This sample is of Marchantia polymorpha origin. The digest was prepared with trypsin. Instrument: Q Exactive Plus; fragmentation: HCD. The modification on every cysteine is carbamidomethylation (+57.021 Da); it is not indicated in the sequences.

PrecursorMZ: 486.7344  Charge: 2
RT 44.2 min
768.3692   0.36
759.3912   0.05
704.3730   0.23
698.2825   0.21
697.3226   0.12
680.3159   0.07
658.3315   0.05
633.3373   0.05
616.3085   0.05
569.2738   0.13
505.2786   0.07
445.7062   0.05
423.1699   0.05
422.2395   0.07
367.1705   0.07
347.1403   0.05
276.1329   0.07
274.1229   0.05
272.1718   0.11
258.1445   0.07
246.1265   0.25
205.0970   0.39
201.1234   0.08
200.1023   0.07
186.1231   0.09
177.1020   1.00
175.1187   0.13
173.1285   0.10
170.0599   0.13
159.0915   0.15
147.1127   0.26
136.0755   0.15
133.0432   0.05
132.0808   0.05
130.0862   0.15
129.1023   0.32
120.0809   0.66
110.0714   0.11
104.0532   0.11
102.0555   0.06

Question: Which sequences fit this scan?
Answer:
* GFAQM(ox)FQK, probability 99%

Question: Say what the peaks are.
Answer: imm(M) (104.05) | imm(F) (120.08) | y1-H2O+ (129.10) | y1-NH3+ (130.09) | y1+ (147.11) | a2+ (177.10) | internal AQ (200.10) | b2+ (205.10) | y2-NH3+ (258.14) | b3+ (276.13) | internal AQM(ox) (347.14) | y3+ (422.24) | internal QM(ox)F (423.17) | y4-CH4SO+ (505.28) | y4+ (569.27) | y5-CH4SO+ (633.34) | y6-CH4SO+ (704.37) | y6+ (768.37)

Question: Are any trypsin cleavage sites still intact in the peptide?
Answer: Missed sites: 0.

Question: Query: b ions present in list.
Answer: b2 and b3.